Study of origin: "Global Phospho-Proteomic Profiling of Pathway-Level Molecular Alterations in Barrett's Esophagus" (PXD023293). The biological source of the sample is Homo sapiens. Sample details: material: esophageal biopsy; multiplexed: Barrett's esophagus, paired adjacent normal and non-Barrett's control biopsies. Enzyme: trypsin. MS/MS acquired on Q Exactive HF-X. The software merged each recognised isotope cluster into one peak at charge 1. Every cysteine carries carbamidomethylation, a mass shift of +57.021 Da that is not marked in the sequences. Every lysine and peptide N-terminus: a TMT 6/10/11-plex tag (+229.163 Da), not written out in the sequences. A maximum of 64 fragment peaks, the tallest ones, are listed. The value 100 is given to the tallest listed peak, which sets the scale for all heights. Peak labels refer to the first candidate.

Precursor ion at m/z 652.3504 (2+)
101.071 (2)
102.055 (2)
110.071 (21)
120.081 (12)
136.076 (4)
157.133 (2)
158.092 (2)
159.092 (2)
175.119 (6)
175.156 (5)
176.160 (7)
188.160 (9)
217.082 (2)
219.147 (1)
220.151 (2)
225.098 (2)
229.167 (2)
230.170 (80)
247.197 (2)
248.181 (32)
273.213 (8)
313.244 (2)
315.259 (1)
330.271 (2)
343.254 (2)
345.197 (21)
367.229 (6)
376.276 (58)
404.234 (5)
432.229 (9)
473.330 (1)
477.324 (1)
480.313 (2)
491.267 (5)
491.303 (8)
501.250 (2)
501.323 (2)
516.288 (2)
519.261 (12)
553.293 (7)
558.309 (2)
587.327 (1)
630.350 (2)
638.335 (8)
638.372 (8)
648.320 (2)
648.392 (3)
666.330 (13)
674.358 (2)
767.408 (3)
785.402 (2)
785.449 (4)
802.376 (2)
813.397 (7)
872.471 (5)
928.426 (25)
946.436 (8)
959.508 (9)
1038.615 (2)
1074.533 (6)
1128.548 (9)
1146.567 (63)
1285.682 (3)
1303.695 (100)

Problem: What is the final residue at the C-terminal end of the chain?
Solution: Lysine (K)

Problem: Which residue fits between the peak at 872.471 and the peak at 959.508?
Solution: The spacing of 87.037 matches serine (S), whose residue mass is 87.032.

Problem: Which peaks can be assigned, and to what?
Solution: 376.276 is y1, 491.303 is y2, 638.372 is y3, 872.471 is y5, 959.508 is y6, 345.197 is b1, 432.229 is b2, 519.261 is b3, 666.330 is b4, 813.397 is b5, 928.426 is b6, 501.250 is b3-18, 648.320 is b4-18, 404.234 is a2, 491.267 is a3, 638.335 is a4, 785.402 is a5, 1303.695 is precursor, 120.081 is F immonium, 230.170 is cleaved tag

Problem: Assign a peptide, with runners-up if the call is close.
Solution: DSSFFDK
Posterior probability: 99%